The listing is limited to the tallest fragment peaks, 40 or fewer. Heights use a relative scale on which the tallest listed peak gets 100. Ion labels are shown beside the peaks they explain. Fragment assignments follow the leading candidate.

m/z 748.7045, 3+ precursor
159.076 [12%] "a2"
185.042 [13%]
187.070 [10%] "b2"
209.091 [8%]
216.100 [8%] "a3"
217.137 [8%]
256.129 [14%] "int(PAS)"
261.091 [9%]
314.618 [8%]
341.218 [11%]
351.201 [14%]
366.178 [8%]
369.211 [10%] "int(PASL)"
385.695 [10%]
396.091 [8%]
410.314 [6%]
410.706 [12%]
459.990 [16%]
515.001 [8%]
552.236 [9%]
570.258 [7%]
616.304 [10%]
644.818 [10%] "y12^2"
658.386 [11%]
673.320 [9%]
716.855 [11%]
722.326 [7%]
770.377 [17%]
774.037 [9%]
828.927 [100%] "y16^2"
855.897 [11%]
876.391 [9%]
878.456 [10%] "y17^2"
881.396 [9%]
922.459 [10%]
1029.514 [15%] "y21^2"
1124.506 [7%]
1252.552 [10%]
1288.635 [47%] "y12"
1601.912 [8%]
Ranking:
  GEGGTSVPASLPGGSKEEEEKAK [tentative]

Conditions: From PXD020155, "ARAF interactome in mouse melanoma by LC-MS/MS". The sample under study is from Mus musculus. Conditions of this sample: strain: NRAS-mutated mouse melanoma cells; material: cultured melanoma cells; medium: HAM F-12 with 10% fetal bovine serum; extract: anti-ARAF immunoprecipitation, on-bead tryptic digest. The proteins had been digested by trypsin. The instrument was Q Exactive HF-X, and the fragmentation method was HCD.